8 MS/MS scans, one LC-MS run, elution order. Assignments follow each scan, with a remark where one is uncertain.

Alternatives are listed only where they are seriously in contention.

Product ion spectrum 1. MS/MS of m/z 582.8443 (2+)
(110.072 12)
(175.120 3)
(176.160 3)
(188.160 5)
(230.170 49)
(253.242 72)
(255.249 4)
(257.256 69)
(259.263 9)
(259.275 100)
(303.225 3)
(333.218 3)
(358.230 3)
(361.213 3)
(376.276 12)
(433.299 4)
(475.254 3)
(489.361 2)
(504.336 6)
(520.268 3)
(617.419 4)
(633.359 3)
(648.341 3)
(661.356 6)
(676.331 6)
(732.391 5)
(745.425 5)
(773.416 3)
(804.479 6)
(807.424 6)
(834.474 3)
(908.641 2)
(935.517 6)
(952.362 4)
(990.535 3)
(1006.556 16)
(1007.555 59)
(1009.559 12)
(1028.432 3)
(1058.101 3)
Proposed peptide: (+229.16)-TC(+57.02)GLAGK(+229.16) - 90%
Elemental formula: C44[13C]8H91N11[15N]2O14S
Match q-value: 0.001
Species: Mytilus galloprovincialis
Peak assignments: 230.17 = tag ion; 303.23 = a1; 376.28 = y1; 433.30 = y2; 504.34 = y3; 617.42 = y4; 633.36 = a4; 661.36 = b4; 732.39 = b5; 834.47 = y6

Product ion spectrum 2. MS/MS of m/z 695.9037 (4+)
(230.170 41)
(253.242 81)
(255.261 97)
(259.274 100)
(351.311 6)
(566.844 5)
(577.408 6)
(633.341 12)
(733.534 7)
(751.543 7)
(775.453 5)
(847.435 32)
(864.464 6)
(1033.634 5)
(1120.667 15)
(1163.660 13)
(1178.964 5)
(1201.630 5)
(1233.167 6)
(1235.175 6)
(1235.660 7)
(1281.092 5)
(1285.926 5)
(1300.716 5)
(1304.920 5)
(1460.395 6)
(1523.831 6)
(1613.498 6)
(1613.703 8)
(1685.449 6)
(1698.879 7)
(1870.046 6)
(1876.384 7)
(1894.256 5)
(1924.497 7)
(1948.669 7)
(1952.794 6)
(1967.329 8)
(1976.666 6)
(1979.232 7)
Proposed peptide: (+229.16)-TTSNVDK(+229.16)QQSLSANDK(+229.16)K(+229.16) - 90%
Elemental formula: C107[13C]16H210N28[15N]4O39
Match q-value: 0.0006
Species: Mytilus galloprovincialis
Peak assignments: 230.17 = tag ion; 633.34 = b4; 733.53 = y2; 847.44 = b6; 1033.63 = y5; 1120.67 = y6

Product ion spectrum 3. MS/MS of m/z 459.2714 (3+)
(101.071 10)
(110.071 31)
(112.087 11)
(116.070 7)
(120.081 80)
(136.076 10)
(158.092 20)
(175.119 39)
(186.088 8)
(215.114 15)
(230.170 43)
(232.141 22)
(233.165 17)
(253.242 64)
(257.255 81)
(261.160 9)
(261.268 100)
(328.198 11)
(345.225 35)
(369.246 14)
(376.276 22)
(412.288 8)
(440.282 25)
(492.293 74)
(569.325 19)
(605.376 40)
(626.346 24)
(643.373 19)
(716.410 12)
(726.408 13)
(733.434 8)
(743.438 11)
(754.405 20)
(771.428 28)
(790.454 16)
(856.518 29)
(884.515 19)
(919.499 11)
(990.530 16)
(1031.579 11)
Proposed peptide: (+229.16)-RAEGQLFIGR - 99%
Elemental formula: C58[13C]4H103N18[15N]O16
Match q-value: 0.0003
Species: Mytilus galloprovincialis
Peak assignments: 101.07 = immonium Q; 112.09 = immonium R-NH3; 120.08 = immonium F; 158.09 = y1-NH3; 175.12 = y1; 186.09 = internal GQ; 215.11 = y2-NH3; 230.17 = tag ion; 232.14 = y2; 233.17 = internal LF-CO; 261.16 = internal LF; 328.20 = y3-NH3; 345.23 = y3; 440.28 = b2-NH3; 492.29 = y4; 569.33 = b3-NH3; 605.38 = y5; 626.35 = b4-NH3; 643.37 = b4; 716.41 = y6-NH3; 733.43 = y6; 743.44 = a5; 754.41 = b5-NH3; 771.43 = b5; 790.45 = y7; 856.52 = a6; 884.52 = b6; 919.50 = y8; 990.53 = y9; 1031.58 = b7

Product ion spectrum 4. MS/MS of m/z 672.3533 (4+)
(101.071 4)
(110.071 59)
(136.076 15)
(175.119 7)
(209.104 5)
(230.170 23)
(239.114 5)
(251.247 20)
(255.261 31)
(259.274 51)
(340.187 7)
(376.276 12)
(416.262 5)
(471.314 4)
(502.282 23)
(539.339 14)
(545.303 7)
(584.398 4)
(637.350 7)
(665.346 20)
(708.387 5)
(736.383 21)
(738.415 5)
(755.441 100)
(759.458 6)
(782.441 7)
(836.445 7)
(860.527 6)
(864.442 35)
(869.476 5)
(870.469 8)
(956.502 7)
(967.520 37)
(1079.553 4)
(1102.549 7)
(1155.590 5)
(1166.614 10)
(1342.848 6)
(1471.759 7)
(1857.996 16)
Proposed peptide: (+229.16)-GNTYAQHTLPAHAQPDPIEIQR - 99%
Elemental formula: C115[13C]4H185N34[15N]O36
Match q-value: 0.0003
Species: Mytilus galloprovincialis
Peak assignments: 101.07 = immonium Q; 110.07 = immonium H; 136.08 = immonium Y; 175.12 = y1; 209.10 = internal AH; 230.17 = tag ion; 239.11 = internal HT; 340.19 = internal PIE; 416.26 = y3; 502.28 = b3; 545.30 = y4; 637.35 = a4; 665.35 = b4; 708.39 = a5; 736.38 = b5; 738.42 = y6-NH3; 755.44 = y6; 836.45 = a6; 864.44 = b6; 870.47 = y7; 967.52 = y8; 1102.55 = b8; 1166.61 = y10; 1471.76 = y13

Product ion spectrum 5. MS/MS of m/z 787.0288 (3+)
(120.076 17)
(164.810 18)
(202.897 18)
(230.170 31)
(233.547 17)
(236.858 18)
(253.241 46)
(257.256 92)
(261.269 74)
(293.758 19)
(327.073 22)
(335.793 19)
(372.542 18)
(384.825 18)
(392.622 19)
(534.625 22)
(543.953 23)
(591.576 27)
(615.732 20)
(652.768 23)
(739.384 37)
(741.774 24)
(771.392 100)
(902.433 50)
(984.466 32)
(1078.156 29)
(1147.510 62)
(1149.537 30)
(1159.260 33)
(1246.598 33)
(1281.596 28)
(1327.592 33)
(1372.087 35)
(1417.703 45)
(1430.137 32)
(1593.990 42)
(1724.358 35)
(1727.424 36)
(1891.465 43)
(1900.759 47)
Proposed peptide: (+229.16)-GNQQGGMMGGPMGGMGGPPQQR - 60%; else another sequence or form - 40%
Peak assignments: 230.17 = tag ion; 739.38 = y7; 771.39 = b6; 902.43 = b7; 984.47 = y10; 1147.51 = b10

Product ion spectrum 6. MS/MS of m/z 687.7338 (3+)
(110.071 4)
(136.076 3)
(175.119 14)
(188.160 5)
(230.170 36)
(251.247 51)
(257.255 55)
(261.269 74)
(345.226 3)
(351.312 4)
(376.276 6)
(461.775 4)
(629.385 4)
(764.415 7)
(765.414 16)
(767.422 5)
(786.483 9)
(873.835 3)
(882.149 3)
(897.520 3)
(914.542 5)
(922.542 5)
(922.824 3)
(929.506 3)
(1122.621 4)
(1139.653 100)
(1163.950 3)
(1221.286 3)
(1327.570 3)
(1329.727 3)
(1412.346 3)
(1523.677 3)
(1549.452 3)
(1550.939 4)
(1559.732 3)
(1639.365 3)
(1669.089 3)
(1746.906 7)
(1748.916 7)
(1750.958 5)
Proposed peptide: (+229.16)-YGK(+229.16)DPQQTVQLGLR - 90%
Elemental formula: C86[13C]8H155N23[15N]2O26
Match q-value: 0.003
Species: Mytilus galloprovincialis
Peak assignments: 136.08 = immonium Y; 175.12 = y1; 230.17 = tag ion; 345.23 = y3; 461.78 = b4 2+; 786.48 = y7; 897.52 = y8-NH3; 914.54 = y8; 922.54 = b4; 1122.62 = y10-NH3; 1139.65 = y10

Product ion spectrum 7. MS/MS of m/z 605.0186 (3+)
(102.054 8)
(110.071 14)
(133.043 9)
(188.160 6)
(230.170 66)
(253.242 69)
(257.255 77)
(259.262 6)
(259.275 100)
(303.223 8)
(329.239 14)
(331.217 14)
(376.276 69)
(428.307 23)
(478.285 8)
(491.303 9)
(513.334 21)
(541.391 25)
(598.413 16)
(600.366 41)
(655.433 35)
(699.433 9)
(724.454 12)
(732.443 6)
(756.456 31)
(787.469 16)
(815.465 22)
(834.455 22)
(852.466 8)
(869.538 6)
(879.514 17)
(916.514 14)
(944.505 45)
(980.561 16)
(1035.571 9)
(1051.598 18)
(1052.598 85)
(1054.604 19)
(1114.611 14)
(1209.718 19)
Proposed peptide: (+229.16)-VVIGGC(+57.02)ELGVSHK(+229.16) - 99%
Elemental formula: C74[13C]8H139N19[15N]2O22S
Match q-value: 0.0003
Species: Mytilus galloprovincialis
Peak assignments: 102.05 = immonium E; 110.07 = immonium H; 133.04 = immonium C(cam); 230.17 = tag ion; 329.24 = b1; 376.28 = y1; 428.31 = b2; 513.33 = y2; 541.39 = b3; 598.41 = b4; 600.37 = y3; 655.43 = b5; 699.43 = y4; 756.46 = y5; 787.47 = a6; 815.47 = b6; 869.54 = y6; 916.51 = a7; 944.51 = b7; 1114.61 = b9

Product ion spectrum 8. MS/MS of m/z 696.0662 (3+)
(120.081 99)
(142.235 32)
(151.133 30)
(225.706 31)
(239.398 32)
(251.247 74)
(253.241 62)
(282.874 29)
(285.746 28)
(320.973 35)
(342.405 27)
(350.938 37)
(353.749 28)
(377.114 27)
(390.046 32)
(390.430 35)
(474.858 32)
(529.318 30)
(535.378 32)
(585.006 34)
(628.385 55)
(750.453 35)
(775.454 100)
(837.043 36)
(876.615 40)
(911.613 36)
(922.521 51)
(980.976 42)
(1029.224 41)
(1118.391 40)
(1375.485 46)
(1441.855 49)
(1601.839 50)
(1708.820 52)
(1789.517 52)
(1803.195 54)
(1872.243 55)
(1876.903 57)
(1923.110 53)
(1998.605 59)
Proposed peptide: (+229.16)-IADVFFVVDTSSSLK(+229.16) - 90%
Elemental formula: C91[13C]8H158N18[15N]2O28
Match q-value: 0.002
Peak assignments: 120.08 = immonium F; 529.32 = b3; 628.39 = b4; 750.45 = y5; 775.45 = b5; 922.52 = b6

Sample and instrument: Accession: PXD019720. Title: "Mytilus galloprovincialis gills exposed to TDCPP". The sample comes from Mytilus galloprovincialis. Recorded for this sample: run type: fraction series; material: gills; mixed conditions: control, solvent control (acetone) and TDCPP 10 µg/L at 7 and 28 days; extract: high pH reversed-phase peptide fraction; fraction: fraction 6. For digestion, trypsin was used. The measurements were made on LTQ Orbitrap Elite.